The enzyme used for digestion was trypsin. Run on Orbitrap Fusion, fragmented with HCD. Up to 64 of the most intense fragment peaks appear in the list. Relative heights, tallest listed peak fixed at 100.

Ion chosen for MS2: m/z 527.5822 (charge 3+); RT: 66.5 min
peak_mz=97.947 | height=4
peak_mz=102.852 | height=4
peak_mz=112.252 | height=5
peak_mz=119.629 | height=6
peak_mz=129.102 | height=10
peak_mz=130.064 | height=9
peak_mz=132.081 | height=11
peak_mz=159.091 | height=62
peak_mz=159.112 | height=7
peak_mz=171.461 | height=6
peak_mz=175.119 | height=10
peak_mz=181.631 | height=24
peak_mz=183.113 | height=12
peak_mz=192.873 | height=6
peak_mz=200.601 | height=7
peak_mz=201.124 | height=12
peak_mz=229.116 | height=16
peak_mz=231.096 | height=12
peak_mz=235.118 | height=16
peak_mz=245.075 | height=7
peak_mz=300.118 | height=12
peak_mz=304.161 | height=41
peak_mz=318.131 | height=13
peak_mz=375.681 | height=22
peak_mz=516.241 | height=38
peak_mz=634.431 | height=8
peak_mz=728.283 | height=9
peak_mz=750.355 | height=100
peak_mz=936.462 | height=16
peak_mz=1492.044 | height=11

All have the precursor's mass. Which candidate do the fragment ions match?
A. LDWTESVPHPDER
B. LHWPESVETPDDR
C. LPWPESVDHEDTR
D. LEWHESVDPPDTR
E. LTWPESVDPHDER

The answer is A, LDWTESVPHPDER. Tally of matched b and y ions: 7 for A, 3 for B, 1 for C, 1 for D and 2 for E.

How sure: 95%
Peak annotations:
ion	m/z
y1	175.119
y2	304.161
y6	750.355
y6++	375.681
y8	936.462
b2	229.116
b4	516.241
a2	201.124
int(TE)	231.096
int(PH)	235.118
int(TES-H2O)	300.118
int(TES)	318.131
immonium W	159.091